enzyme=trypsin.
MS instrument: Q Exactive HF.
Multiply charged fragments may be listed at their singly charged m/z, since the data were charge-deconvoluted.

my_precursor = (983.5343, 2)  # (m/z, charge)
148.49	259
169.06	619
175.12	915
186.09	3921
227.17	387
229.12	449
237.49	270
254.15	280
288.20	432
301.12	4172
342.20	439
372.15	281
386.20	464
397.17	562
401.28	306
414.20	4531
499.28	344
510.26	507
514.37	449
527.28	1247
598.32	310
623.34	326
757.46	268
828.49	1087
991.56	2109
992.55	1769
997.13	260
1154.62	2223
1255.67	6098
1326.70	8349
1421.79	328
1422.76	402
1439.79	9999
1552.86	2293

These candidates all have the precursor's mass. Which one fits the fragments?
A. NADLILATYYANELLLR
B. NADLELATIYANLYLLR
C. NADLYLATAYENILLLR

(A)
Matched ions (b and y): 16 for A, 7 for B and 8 for C.

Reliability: very strong
What each peak is: {"169.06": "b2-NH3", "175.12": "y1", "186.09": "b2", "227.17": "int(LI)", "229.12": "int(DL)", "288.20": "y2", "301.12": "b3", "342.20": "int(DLI)", "386.20": "a4", "397.17": "b4-NH3", "401.28": "y3", "414.20": "b4", "499.28": "a5", "510.26": "b5-NH3", "514.37": "y4", "527.28": "b5", "623.34": "b6-NH3", "757.46": "y6", "828.49": "y7", "991.56": "y8", "1154.62": "y9", "1255.67": "y10", "1326.70": "y11", "1421.79": "y12-H2O", "1422.76": "y12-NH3", "1439.79": "y12", "1552.86": "y13"}